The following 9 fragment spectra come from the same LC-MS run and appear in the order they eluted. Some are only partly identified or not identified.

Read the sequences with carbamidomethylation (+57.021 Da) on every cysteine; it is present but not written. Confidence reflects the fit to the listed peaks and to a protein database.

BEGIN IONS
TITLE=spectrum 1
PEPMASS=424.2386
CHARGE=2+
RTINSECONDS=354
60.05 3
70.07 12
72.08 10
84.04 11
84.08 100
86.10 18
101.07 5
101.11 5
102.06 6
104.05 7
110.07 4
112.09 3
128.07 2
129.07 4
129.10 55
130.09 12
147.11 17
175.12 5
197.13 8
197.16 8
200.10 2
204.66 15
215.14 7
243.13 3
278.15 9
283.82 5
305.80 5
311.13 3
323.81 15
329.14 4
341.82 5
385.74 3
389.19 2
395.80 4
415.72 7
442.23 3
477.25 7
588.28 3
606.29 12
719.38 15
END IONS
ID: KLQ[Deamidated]AQMK
Match probability: 98%
Monoisotopic mass: 846.4633 Da | Mass error: -0.8 ppm | Share of listed intensity explained: 68% | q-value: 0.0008 | Neutral mass: 846.463 Da | Residues whose order the peaks leave open: A4-Q5
Ion assignments:
m/z 84.08: immonium K-NH3
m/z 129.10: y1-H2O
m/z 86.10: immonium L/I
m/z 147.11: y1
m/z 719.38: y6
m/z 606.29: y5
m/z 130.09: y1-NH3
m/z 84.04: immonium Q-NH3
m/z 278.15: y2
m/z 415.72: p-NH3++
m/z 104.05: immonium M
m/z 477.25: y4
m/z 101.07: immonium Q
m/z 101.11: a1
m/z 329.14: int. Q[Deamidated]AQ
m/z 442.23: int. LQ[Deamidated]AQ
m/z 389.19: y3-NH3

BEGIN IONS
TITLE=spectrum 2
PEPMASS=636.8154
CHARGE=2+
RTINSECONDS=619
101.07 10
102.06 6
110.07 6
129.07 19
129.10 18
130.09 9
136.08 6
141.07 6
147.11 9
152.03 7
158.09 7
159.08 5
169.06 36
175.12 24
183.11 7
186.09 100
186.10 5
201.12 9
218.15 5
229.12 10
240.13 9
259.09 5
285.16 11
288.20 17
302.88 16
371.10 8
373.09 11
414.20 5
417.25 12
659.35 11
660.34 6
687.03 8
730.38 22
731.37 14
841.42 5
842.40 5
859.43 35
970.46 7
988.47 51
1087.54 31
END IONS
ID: GQVEQ[Deamidated]ANQELR
Match probability: 50%
Could also be: GQVEQANQ[Deamidated]ELR, 30%; GQVEQAN[Deamidated]QELR, 15%
Source protein: Laminin subunit beta-2 (Lamb2, Q61292) | Protein positions: 1504-1514 | Neutral mass: 1271.616 Da
Ion assignments for the leading candidate:
m/z 186.09: b2
m/z 988.47: y8
m/z 169.06: b2-NH3
m/z 859.43: y7
m/z 1087.54: y9
m/z 175.12: y1
m/z 730.38: y6
m/z 288.20: y2
m/z 417.25: y3
m/z 285.16: b3
m/z 659.35: y5
m/z 101.07: immonium Q
m/z 229.12: int. VE
m/z 201.12: int. VE-CO
m/z 970.46: y8-H2O
m/z 158.09: a2
m/z 102.06: immonium E
m/z 259.09: int. EQ[Deamidated]
m/z 842.40: y7-NH3
m/z 841.42: y7-H2O
m/z 414.20: b4

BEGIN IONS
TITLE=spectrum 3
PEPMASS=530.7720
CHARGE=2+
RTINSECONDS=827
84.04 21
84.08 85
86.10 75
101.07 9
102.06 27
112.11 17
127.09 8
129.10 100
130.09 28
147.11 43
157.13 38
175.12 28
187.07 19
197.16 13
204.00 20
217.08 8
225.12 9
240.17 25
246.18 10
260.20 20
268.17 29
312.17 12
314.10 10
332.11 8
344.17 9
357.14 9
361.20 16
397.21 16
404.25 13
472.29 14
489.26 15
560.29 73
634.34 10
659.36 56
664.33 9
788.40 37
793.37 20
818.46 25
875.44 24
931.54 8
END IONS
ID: [Delta:H(2)C(2)]-LQEMESAVK
Match probability: 90%
Monoisotopic mass: 1059.5270 Da | Mass error: +2.3 ppm | Share of listed intensity explained: 52% | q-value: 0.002 | Source protein: Myosin-9 (Myh9, Q8VDD5) | Protein positions: 1794-1802 | Neutral mass: 1059.529 Da | Residues whose order the peaks leave open: L1-Q2, M4-E5, S6-A7
Ion assignments:
m/z 129.10: y1-H2O
m/z 84.08: immonium K-NH3
m/z 86.10: immonium L/I
m/z 147.11: y1
m/z 268.17: b2
m/z 130.09: y1-NH3
m/z 102.06: immonium E
m/z 240.17: a2
m/z 84.04: immonium E-H2O
m/z 793.37: y7
m/z 112.11: a1
m/z 397.21: b3
m/z 404.25: y4
m/z 246.18: y2
m/z 664.33: y6
m/z 101.07: immonium Q

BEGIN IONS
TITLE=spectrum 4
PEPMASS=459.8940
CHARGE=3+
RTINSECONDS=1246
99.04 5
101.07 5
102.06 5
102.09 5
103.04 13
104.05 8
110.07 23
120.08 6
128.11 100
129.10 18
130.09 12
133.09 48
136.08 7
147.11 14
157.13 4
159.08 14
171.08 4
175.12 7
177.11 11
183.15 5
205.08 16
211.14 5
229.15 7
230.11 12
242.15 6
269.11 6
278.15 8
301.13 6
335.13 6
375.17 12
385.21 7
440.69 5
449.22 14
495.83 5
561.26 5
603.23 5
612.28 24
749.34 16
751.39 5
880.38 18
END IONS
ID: [Acetyl]-LTGAIMHYGNMK
Match probability: 85%
Monoisotopic mass: 1376.6581 Da | Mass error: +1.5 ppm | Share of listed intensity explained: 69% | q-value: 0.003 | Source protein: Myosin-6 (Myh6, Q02566) | Protein positions: 353-364 | Neutral mass: 1376.660 Da | Residues whose order the peaks leave open: L1-T2, G3-A4, G9-N10
Ion assignments:
m/z 128.11: a1
m/z 612.28: y5
m/z 110.07: immonium H
m/z 880.38: y7
m/z 129.10: y1-H2O
m/z 749.34: y6
m/z 449.22: y4
m/z 147.11: y1
m/z 159.08: int. TG
m/z 230.11: int. TGA
m/z 130.09: y1-NH3
m/z 375.17: y6++
m/z 278.15: y2
m/z 104.05: immonium M
m/z 136.08: immonium Y
m/z 229.15: a2
m/z 385.21: b4
m/z 269.11: int. MH
m/z 242.15: int. GAI
m/z 335.13: int. YGN
m/z 301.13: int. HY
m/z 440.69: y7++
m/z 561.26: y10++

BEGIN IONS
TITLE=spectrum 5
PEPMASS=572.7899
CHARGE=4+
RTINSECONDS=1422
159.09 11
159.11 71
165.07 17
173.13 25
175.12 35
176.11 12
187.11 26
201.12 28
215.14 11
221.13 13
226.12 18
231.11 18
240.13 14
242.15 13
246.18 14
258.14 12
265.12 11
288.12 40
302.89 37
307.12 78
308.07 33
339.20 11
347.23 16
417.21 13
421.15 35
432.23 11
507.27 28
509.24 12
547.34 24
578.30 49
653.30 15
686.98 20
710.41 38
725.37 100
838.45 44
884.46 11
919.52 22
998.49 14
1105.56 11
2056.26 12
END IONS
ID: SVFTVEGAEKEDEGVYTVTVK at M+1
Match probability: 90%
Monoisotopic mass: 2286.1267 Da | Share of listed intensity explained: 21% | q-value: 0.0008 | Source protein: Myosin-binding protein C, cardiac-type (Mybpc3, O70468) | Protein positions: 730-750 | Neutral mass: 2287.130 Da (M+1 peak) | Residues whose order the peaks leave open: S1-V2, F3-V15, T17-V18, V20-K21
Ion assignments:
m/z 159.11: a2
m/z 710.41: y6
m/z 187.11: b2
m/z 547.34: y5
m/z 347.23: y3
m/z 246.18: y2
m/z 417.21: b4-H2O
m/z 215.14: y4-NH3++

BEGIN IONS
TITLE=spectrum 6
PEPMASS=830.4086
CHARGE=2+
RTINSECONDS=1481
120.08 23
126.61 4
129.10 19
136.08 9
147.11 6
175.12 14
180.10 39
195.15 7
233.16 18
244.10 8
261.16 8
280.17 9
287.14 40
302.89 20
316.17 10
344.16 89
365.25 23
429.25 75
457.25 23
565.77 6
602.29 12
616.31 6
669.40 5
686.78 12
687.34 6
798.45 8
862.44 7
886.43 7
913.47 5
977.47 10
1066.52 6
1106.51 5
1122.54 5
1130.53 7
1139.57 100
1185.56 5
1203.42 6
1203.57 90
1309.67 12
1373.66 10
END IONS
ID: [Acetyl]-IMGIPEDEQM[Oxidation]GLLR
Match probability: 85%
Monoisotopic mass: 1658.8008 Da | Mass error: +1.1 ppm | Share of listed intensity explained: 68% | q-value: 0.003 | Source protein: Myosin-9 (Myh9, Q8VDD5) | Protein positions: 328-341 | Neutral mass: 1658.803 Da | Residues whose order the peaks leave open: I1-M2, E8-L13
Ion assignments:
m/z 1139.57: y10-CH4SO
m/z 1203.57: y10
m/z 344.16: b3
m/z 429.25: a4
m/z 287.14: b2
m/z 457.25: b4
m/z 175.12: y1
m/z 602.29: y10++
m/z 1309.67: y12-CH4SO
m/z 977.47: y8
m/z 316.17: a3
m/z 1373.66: y12
m/z 798.45: y7-CH4SO
m/z 862.44: y7
m/z 687.34: y12++
m/z 1185.56: y10-H2O
m/z 913.47: y8-CH4SO
m/z 669.40: y6-CH4SO
m/z 1106.51: y9

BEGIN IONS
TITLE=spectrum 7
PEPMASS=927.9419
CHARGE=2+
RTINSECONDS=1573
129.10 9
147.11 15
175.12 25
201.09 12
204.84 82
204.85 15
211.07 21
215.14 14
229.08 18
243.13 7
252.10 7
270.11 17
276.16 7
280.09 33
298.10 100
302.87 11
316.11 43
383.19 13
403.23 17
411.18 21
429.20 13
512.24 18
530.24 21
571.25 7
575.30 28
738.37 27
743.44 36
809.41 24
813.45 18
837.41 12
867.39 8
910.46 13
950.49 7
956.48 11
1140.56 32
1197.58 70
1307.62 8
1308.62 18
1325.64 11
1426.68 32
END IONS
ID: [Delta:H(2)C(2)]-DSSITQGPSFAYGELEK
Match probability: 85%
Monoisotopic mass: 1853.8683 Da | Mass error: +0.5 ppm | Share of listed intensity explained: 64% | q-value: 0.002 | Source protein: Myosin-11 (Myh11, A0A338P6K2) | Protein positions: 207-223 | Neutral mass: 1853.869 Da | Residues whose order the peaks leave open: D1-S2, P8-S9, G13-L15
Ion assignments:
m/z 298.10: b3-H2O
m/z 1197.58: y11
m/z 316.11: b3
m/z 1140.56: y10
m/z 1426.68: y13
m/z 575.30: y5
m/z 738.37: y6
m/z 809.41: y7
m/z 411.18: b4-H2O
m/z 211.07: b2-H2O
m/z 530.24: b5
m/z 229.08: b2
m/z 1308.62: y12-NH3
m/z 512.24: b5-H2O
m/z 147.11: y1
m/z 215.14: int. IT
m/z 429.20: b4
m/z 201.09: a2
m/z 956.48: y8
m/z 1325.64: y12
m/z 129.10: y1-H2O
m/z 1307.62: y12-H2O
m/z 276.16: y2
m/z 243.13: int. EL

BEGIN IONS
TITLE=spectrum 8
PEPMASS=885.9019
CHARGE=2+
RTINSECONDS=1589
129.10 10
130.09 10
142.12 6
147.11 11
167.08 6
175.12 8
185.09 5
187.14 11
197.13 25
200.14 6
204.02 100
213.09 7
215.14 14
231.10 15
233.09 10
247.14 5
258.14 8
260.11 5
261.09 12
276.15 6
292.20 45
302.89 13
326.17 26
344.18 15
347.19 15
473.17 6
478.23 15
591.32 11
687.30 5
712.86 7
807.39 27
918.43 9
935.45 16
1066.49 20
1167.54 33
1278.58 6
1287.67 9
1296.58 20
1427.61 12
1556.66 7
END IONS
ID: LTEMETMQSQ[Deamidated]LMAEK
Match probability: 95%
Monoisotopic mass: 1769.7886 Da | Mass error: +0.4 ppm | Share of listed intensity explained: 63% | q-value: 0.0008 | Source protein: Myosin-9 (Myh9, Q8VDD5) | Protein positions: 868-882 | Neutral mass: 1769.789 Da | Residues whose order the peaks leave open: L1-T2, S9-Q10
Ion assignments:
m/z 1167.54: y10
m/z 807.39: y7
m/z 326.17: b3-H2O
m/z 197.13: b2-H2O
m/z 1066.49: y9
m/z 1296.58: y11
m/z 935.45: y8
m/z 347.19: y3
m/z 344.18: b3
m/z 478.23: y4
m/z 231.10: int. TE
m/z 215.14: b2
m/z 261.09: int. EM
m/z 1427.61: y12
m/z 187.14: a2
m/z 147.11: y1
m/z 591.32: y5
m/z 130.09: y1-NH3
m/z 233.09: int. TM
m/z 129.10: y1-H2O
m/z 918.43: y8-NH3
m/z 258.14: y2-H2O
m/z 1556.66: y13
m/z 213.09: int. TE-H2O
m/z 1278.58: y11-H2O
m/z 276.15: y2
m/z 260.11: int. MQ
m/z 687.30: b6-H2O

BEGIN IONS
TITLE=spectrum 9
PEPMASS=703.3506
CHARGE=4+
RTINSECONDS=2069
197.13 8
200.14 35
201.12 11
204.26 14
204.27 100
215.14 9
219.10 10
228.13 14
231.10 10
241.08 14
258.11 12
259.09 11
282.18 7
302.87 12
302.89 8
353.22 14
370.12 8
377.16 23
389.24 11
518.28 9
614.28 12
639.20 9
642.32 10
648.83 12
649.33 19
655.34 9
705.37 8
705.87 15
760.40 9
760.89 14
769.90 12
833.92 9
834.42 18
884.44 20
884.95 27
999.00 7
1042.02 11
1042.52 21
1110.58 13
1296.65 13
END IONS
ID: NLQEEISDLTEQLGEGGKNVHELEK at M+1
Match probability: 45%
Could also be: NLQEEISDLTEQ[Deamidated]LGEGGKNVHELEK, 40%
Source protein: Myosin-6 (Myh6, Q02566) | Protein positions: 1506-1530 | Neutral mass: 2809.373 Da (M+1 peak)
Ion assignments for the leading candidate:
m/z 200.14: a2
m/z 884.95: y16++ 13C
m/z 1042.52: y19++ 13C
m/z 884.44: y16++
m/z 649.33: y12++ 13C
m/z 834.42: y15++ 13C
m/z 705.87: y13++ 13C
m/z 228.13: b2
m/z 760.89: y14-NH3++
m/z 1110.58: y10
m/z 1296.65: y12
m/z 648.83: y12++
m/z 614.28: b5
m/z 389.24: y3
m/z 1042.02: y19++
m/z 760.40: y14-H2O++
m/z 833.92: y15++
m/z 518.28: y4
m/z 655.34: y5
m/z 705.37: y13++

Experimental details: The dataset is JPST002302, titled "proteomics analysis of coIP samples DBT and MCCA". Sample organism: Mus musculus. Conditions of this sample: treatment: IgG control pull-down. Protease: trypsin. Note that the data were acquired on Q Exactive with HCD fragmentation.